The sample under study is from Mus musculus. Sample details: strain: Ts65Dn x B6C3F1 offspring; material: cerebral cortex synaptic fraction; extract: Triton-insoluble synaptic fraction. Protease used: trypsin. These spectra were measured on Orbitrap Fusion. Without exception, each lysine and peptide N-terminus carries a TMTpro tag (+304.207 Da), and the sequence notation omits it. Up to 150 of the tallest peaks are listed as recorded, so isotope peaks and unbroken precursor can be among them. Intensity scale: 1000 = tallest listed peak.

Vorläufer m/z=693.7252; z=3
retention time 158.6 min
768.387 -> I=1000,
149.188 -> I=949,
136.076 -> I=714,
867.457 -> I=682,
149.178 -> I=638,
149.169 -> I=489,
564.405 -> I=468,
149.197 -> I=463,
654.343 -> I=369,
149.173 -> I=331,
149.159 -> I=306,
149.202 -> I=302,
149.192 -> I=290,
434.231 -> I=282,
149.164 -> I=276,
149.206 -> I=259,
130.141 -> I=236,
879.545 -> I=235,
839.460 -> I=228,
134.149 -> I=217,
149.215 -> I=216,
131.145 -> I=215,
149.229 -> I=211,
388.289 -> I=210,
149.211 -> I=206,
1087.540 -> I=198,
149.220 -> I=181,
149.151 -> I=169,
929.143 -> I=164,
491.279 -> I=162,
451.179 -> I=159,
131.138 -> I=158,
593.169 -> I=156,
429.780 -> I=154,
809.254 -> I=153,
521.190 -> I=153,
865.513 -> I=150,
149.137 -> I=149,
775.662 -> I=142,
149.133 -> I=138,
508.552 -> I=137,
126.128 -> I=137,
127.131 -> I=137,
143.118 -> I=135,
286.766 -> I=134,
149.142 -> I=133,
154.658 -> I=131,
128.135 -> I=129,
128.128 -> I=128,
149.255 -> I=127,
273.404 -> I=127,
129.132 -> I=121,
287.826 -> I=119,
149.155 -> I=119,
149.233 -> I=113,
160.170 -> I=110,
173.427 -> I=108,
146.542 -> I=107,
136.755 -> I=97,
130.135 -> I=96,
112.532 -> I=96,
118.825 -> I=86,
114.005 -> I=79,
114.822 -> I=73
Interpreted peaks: 126.13 (reporter); 127.13 (reporter); 128.13 (reporter); 128.14 (reporter); 129.13 (reporter); 130.14 (reporter); 130.14 (reporter); 131.14 (reporter); 131.15 (reporter); 134.15 (reporter); 136.08 (imm(Y)); 491.28 (b2); 564.41 (y2); 654.34 (b3); 768.39 (b4); 839.46 (a5); 867.46 (b5); 879.55 (y5); 1087.54 (b7)
Possible sequences:
- EGYNVYGIESVKI (0.99)
PTMs: only the fixed ones | Elemental formula: C83[13C]14H153N17[15N]4O28 | Cleavages seen: 7 of 12 | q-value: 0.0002 | Residues the ladder does not order: E1-G2, Y6-G7, E9-V11, K12-I13